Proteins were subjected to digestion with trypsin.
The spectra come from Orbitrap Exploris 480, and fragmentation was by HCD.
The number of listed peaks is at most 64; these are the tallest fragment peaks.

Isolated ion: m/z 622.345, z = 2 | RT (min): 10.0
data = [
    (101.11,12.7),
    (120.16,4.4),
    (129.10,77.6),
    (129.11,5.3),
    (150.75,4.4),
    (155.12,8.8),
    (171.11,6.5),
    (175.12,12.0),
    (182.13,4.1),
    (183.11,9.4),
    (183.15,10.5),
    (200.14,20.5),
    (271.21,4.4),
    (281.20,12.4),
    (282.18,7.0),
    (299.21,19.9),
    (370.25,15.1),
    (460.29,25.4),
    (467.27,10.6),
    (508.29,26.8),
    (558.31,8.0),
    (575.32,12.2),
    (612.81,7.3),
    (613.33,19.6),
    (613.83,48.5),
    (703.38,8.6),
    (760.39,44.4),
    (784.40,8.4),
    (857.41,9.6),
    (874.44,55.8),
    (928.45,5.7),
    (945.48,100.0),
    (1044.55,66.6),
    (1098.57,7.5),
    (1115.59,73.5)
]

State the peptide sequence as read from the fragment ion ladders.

Precursor (2+) at m/z 622.345: neutral mass 1242.675 Da.

y ladder (C-terminus first), start = water + proton (19.018):
y1 175.12: +156.10 = R
y? 460.29: +285.17 = an unread stretch
y? 575.32: +115.03 = D
y? 703.38: +128.06 = Q
y? 760.39: +57.01 = G
y? 874.44: +114.05 = N
y? 945.48: +71.04 = A
y? 1044.55: +99.07 = V
y? 1115.59: +71.04 = A
Mass difference, last y ion to MH+: 128.09 = K

b series, N-terminal residue first, counted from a proton (1.007):
b2 200.14: +199.13 = a gap that fits A + K (order open)
b3 299.21: +99.07 = V
b4 370.25: +71.04 = A
b? 784.40: +414.15 = an unread stretch

The steps fix KAVANGQD[gap 285.17]R, where a mass stands for residues that they leave open.

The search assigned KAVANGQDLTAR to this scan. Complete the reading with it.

The gap of 285.17 is LTA, calculated 285.169.
The whole peptide comes to 1242.668 Da, against 1242.675 measured.

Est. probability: 99%
Assignments:
945.48	y9
1115.59	y11
1044.55	y10
874.44	y8
613.83	p-NH3++
760.39	y7
460.29	y4
200.14	b2
299.21	b3
370.25	b4
101.11	a1
281.20	b3-H2O
575.32	y5
175.12	y1
467.27	b5-NH3
857.41	y8-NH3
183.11	b2-NH3
703.38	y6
784.40	b8
1098.57	y11-NH3
282.18	b3-NH3
171.11	int AV
928.45	y9-NH3
129.11	imm R
271.21	a3
182.13	b2-H2O